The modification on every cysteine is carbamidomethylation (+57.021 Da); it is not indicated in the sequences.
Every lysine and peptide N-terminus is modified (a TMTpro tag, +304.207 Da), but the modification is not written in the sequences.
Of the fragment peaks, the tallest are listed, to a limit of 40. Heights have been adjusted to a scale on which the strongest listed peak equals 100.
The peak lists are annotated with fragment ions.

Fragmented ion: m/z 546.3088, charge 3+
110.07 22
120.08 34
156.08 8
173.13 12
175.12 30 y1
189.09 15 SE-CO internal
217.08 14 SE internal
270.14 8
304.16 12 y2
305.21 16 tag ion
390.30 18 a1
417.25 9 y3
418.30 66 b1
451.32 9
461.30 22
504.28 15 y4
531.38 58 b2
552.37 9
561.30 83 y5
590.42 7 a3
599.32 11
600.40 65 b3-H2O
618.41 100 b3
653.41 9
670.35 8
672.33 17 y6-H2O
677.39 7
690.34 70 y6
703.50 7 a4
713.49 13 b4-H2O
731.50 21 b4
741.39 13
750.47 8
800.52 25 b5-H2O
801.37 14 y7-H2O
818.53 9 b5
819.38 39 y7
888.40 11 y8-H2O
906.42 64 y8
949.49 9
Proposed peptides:
1. ILSLSEEGSLER, secure, 99%
Modifications: only the fixed ones
Intensity explained: 81%
Bond coverage: 11 of 11
Organism: Rattus norvegicus
Measured neutral mass: 1635.905 Da
Order taken from the database: none

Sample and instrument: Taxon: Rattus norvegicus. Digestion: trypsin. Note that the instrument was Q Exactive HF.